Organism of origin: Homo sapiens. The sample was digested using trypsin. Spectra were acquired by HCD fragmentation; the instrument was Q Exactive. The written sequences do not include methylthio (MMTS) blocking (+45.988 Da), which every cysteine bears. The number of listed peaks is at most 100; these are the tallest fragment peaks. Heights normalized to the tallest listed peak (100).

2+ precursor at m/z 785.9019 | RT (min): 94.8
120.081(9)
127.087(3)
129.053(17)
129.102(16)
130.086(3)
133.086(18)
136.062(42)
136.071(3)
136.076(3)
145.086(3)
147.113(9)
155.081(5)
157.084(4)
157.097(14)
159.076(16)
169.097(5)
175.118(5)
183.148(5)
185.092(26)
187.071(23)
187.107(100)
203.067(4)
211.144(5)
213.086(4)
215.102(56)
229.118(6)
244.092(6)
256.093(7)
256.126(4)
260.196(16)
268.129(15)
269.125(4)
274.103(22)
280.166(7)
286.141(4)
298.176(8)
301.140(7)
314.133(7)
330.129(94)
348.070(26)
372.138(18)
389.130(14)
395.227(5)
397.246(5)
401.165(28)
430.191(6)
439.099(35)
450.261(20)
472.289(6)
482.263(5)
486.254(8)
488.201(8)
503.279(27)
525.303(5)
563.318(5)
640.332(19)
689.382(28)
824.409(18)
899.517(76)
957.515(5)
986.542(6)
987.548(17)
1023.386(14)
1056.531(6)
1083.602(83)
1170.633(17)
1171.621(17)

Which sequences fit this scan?
DVDASPSPLSVQDLK
Certainty: 99%
Other contenders: nothing close

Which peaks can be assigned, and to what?
147.11 [y1] | 260.20 [y2] | 503.28 [y4] | 689.38 [y6] | 899.52 [y8] | 450.26 [y8(2+)] | 986.54 [y9] | 1083.60 [y10] | 1170.63 [y11] | 215.10 [b2] | 330.13 [b3] | 401.17 [b4] | 488.20 [b5] | 129.10 [y1-H2O] | 130.09 [y1-NH3] | 486.25 [y4-NH3] | 187.11 [a2] | 157.10 [internal SP-CO] | 159.08 [internal AS] | 183.15 [internal PL-CO] | 185.09 [internal SP] | 187.07 [internal DA] | 211.14 [internal PL] | 229.12 [internal DL] | 244.09 [internal QD] | 256.09 [internal DAS-H2O] | 274.10 [internal DAS] | 280.17 [internal SPL-H2O] | 286.14 [internal VDA] | 298.18 [internal SPL] | 395.23 [internal PSPL] | 397.25 [internal PLSV] | 430.19 [internal SVQD] | 482.26 [internal PSPLS] | 525.30 [internal PLSVQ] | 640.33 [internal PLSVQD]

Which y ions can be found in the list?
y1, y2, y4, y6, y8, y9, y10 and y11.

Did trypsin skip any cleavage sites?
No.

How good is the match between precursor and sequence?
Calculation gives m/z 785.9016, hence an error of +0.4 ppm.

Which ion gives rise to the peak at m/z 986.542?
The ion at m/z 986.542 is y9, corresponding to the last 9 residues (SPLSVQDLK), charge 1+.